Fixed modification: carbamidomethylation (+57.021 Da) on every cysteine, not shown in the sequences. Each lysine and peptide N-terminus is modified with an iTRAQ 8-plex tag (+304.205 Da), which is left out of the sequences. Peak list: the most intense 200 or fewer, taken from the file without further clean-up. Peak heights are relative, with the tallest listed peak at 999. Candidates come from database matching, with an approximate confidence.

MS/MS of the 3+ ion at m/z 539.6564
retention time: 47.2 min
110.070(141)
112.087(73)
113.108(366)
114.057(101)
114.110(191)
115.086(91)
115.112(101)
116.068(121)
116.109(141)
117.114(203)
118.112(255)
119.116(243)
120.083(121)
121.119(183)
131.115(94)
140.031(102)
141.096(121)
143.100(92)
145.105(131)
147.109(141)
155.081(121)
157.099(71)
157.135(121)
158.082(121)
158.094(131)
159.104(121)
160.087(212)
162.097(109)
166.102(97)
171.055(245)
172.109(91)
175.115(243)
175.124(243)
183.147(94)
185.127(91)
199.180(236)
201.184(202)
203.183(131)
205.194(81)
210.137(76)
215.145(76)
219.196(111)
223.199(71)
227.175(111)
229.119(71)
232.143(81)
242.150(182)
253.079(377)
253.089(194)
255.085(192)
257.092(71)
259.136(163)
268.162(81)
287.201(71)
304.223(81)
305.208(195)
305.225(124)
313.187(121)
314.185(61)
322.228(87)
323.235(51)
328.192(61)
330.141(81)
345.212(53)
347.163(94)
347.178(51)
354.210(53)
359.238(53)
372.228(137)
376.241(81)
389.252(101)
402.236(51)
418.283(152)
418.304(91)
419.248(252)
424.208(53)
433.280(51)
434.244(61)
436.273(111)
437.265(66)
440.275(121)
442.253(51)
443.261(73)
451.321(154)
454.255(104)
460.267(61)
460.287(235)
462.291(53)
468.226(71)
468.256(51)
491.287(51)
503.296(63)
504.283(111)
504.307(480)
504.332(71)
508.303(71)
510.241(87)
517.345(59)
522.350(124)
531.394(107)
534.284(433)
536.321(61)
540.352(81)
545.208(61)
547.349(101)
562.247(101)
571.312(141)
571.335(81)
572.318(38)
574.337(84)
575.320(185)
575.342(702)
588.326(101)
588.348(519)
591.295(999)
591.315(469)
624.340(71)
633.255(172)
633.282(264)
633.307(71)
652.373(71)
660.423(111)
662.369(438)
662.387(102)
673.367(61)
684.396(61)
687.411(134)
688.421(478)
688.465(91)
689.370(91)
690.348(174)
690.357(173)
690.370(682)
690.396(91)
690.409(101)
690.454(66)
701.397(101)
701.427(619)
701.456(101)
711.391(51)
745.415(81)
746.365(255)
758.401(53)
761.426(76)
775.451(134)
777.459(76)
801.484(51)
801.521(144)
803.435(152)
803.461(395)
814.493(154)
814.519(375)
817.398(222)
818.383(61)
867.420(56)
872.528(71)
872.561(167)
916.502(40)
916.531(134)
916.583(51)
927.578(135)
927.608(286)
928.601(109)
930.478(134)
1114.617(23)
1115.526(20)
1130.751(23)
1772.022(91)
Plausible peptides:
- NDGVLLLQALTR: 0.99
Formula: C64[13C]7H125N20[15N]O21
Mass error: -5.6 ppm
Cleavages seen: 9 of 11
Organism: Mus musculus
Labelled peaks: 591.295 is b3+, 690.370 is b4+, 701.427 is y6+, 588.348 is y5+, 534.284 is b2+, 803.461 is b5+, 814.519 is y7+, 113.108 is tag reporter, 927.608 is y8+, 118.112 is tag reporter, 419.248 is b1+, 119.116 is tag reporter, 460.287 is y4+, 117.114 is tag reporter, 114.110 is tag reporter, 121.119 is tag reporter, 259.136 is y2-NH3+, 116.109 is tag reporter, 571.312 is y5-NH3+, 372.228 is y3-NH3+, 916.531 is b6+, 158.094 is y1-NH3+, 313.187 is internal LQA, 115.112 is tag reporter, 389.252 is y3+, 112.087 is imm. R-NH3, 443.261 is y4-NH3+, 684.396 is y6-NH3+, 572.318 is y5-NH3+ iso1

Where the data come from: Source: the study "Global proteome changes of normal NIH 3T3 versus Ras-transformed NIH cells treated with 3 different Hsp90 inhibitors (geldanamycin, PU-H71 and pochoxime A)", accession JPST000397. Source species: Mus musculus. Experimental condition: material: cultured fibroblast cells; time: 24 h treatment; medium: DMEM with 10% fetal bovine serum; mixed in run: normal NIH-3T3 and Ras-transformed NIH-3T3 cells treated with vehicle (DMSO), geldanamycin, PU-H71 or pochoxime A. enzyme=trypsin. Recorded on TripleTOF 5600.